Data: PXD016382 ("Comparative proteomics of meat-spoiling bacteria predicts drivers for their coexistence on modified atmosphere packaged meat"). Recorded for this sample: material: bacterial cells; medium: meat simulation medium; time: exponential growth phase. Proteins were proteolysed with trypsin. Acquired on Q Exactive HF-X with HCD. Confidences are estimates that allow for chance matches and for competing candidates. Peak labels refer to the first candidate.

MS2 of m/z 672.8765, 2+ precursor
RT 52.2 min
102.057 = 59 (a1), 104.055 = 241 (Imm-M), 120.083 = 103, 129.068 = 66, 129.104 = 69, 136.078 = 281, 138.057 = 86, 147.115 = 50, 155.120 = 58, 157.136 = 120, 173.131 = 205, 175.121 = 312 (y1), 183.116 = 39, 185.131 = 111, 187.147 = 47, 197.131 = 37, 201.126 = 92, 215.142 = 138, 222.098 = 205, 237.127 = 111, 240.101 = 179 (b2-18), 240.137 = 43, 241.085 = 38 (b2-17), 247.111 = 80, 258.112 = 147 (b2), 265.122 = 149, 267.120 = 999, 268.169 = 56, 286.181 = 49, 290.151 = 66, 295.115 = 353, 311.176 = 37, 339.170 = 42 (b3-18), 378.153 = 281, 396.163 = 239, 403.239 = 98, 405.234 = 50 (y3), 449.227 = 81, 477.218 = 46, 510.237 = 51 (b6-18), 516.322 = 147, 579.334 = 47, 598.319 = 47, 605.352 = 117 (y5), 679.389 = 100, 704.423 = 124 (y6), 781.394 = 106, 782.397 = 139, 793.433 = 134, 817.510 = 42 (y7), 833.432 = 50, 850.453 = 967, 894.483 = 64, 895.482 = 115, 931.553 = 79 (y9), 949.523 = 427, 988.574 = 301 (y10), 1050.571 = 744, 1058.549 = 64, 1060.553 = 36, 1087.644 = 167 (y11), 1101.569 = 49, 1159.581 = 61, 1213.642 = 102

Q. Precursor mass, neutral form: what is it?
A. It is 1343.738 Da, since (m/z − 1.00728) × 2 gives that value.

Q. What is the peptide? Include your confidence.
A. EQVGGGLVTVMVR
P(correct): 0.99
Probable second peptide in the scan: MYTVGNYLLDR, charge 2, m/z 672.84; its peaks: y2 at 290.151, b2 at 295.115, b3 at 396.163, y4 at 516.322, y5 at 679.389, y6 at 793.433, y7 at 850.453, y8 at 949.523, y9 at 1050.571, y10 at 1213.642